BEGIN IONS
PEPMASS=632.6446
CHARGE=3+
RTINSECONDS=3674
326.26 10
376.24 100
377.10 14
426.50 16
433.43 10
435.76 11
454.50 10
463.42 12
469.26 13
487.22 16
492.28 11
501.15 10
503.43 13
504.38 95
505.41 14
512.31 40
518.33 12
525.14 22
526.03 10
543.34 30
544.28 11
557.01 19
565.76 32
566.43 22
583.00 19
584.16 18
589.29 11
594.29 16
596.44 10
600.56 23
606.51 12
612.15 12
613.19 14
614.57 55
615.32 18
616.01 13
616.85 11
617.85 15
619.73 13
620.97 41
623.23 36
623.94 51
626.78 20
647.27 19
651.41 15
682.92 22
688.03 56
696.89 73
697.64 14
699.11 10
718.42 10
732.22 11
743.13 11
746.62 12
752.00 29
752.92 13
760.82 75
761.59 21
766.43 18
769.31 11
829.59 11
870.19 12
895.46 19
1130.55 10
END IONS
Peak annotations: 376.24 = y1; 504.38 = y2; 651.41 = y3; 766.43 = y4; 895.46 = y5; 620.97 = y8++; 829.59 = y12++; 769.31 = b7; 435.76 = b8++; 501.15 = b9++; 1130.55 = b10; 565.76 = b10++; 623.23 = b11++; 696.89 = b12++; 760.82 = b13++; 688.03 = b12-H2O++; 626.78 = precursor-H2O+++; 377.10 = y1 iso1; 505.41 = y2 iso1
Top hit: THM(ox)VVANTMEDFQK(tmt)
Match probability: 98%
Elemental formula: C78[13C]4H131N20[15N]O26S2; Bonds covered: 9 of 13; Order not fixed by the main ion series: T1-H2, M3-A6

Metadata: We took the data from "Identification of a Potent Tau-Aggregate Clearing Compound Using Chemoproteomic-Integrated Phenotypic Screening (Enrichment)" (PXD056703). The origin of the sample is Homo sapiens. Live SH-SY5Y cells treated with probe (5 µM) ± competitor (25 µM) 30 min; lysis, CuAAC click to biotin-azide, MeOH/CHCl3 precipitation, reduction/alkylation, streptavidin enrichment, on-bead trypsin digestion, TMT labelling, fractionation; Orbitrap Fusion Lumos. Experimental condition: strain: SH-SY5Y; material: cell lysate; extract: streptavidin enrichment of probe-labelled proteins. The proteins had been digested by trypsin. The peptide ions were fragmented by CID; the mass spectrometer was Orbitrap Fusion Lumos. Fragment masses are of low resolution, good to about 0.5 m/z.